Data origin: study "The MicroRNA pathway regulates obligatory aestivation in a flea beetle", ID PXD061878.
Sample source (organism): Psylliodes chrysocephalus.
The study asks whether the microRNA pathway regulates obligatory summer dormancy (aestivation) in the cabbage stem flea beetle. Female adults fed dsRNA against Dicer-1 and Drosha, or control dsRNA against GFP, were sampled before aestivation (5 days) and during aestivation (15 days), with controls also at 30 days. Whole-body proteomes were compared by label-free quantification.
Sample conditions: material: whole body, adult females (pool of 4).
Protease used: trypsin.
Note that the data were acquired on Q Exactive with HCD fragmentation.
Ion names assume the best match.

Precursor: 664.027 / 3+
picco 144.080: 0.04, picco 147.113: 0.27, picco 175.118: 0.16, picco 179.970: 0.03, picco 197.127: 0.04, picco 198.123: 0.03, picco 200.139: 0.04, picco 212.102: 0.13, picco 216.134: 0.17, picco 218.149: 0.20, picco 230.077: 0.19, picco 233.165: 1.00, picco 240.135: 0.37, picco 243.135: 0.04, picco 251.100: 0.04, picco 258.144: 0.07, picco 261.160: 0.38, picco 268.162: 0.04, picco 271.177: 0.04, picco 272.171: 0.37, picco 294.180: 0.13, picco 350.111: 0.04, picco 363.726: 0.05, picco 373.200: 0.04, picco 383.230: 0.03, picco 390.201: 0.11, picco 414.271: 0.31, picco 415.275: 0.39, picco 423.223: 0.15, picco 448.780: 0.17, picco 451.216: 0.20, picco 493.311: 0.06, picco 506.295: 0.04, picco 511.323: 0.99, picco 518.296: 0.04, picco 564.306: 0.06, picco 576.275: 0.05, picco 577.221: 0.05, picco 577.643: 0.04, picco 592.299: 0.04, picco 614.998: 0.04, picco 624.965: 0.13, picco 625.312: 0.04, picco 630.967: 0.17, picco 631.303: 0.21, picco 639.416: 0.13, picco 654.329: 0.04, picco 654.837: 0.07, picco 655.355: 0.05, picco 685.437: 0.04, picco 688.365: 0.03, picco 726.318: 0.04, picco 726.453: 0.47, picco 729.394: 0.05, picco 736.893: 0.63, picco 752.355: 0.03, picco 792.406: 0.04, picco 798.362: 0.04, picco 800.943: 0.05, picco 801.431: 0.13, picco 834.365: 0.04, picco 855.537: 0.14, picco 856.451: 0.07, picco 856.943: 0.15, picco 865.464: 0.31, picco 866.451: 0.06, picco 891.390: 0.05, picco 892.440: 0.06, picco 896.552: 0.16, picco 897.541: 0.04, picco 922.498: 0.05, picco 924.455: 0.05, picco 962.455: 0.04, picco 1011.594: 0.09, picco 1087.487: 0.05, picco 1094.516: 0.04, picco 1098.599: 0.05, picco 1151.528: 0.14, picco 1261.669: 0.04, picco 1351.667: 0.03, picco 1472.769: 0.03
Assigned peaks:
233.17	a2
511.32	y5
736.89	y14^2+
726.45	y7
261.16	b2
240.14	internal-EK-H2O
414.27	y4
865.46	y16^2+
147.11	y1
218.15	y2
216.13	internal-SK
448.78	y9^2+
896.55	y9
856.94	y16-NH3^2+
1151.53	b10
639.42	y6
294.18	internal-PPV
212.10	internal-PN
390.20	b3
1011.59	y10
258.14	internal-EK
856.45	y16-H2O^2+
892.44	b7
800.94	y15^2+
729.39	b6
363.73	y7^2+
922.50	b17^2+
577.22	internal-PNYSD
576.28	b10^2+
1098.60	y11
506.30	y10^2+
1261.67	y12
243.14	internal-IE
518.30	b4
1094.52	b9
197.13	internal-PV
962.46	b8-NH3
200.14	y2-H2O
688.37	y13^2+
198.12	internal-SK-H2O
1472.77	y14
1351.67	b12
Best match: FIEKPNYSDGISKPPVAK
Probability: 99%
PTMs: none; Intensity explained: 68%; Cleavages seen: 15 of 17; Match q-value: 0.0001; Source protein: Peroxidase (PSYICH_LOCUS11006, A0A9P0GCZ4); Residues: 65-82; Neutral mass: 1989.059 Da; Stretches of unproven order: F1-I2, P15-V16